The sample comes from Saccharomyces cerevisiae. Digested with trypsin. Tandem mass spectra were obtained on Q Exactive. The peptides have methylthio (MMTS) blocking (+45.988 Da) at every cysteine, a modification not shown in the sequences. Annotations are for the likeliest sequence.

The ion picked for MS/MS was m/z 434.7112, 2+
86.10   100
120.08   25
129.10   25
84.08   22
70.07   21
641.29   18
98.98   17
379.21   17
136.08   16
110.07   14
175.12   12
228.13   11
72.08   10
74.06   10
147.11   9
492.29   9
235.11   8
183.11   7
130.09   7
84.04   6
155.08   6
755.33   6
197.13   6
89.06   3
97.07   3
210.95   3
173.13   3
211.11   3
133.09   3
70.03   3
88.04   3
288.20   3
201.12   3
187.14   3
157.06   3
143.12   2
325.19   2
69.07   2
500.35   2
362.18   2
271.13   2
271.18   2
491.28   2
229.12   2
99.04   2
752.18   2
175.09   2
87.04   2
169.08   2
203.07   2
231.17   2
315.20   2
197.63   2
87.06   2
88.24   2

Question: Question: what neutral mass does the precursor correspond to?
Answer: Neutral mass = 2 × (m/z − 1.00728) = 867.408 Da.

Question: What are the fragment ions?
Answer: 175.12 = y(1); 379.21 = y(3); 492.29 = y(4); 641.29 = y(5); 755.33 = y(6); 228.13 = b(2); 362.18 = y(3)-NH3; 211.11 = b(2)-NH3; 86.10 = Imm-L/I; 87.06 = Imm-N; 120.08 = Imm-F

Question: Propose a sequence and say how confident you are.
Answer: LNCIFGR
ID confidence: very high
Also possible: none

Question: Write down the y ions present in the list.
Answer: y1, y3, y4, y5 and y6.

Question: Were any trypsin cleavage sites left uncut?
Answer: No.

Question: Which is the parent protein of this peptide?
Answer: PAN2-PAN3 deadenylation complex subunit PAN3 (PAN3, P36102), residues 585 to 591.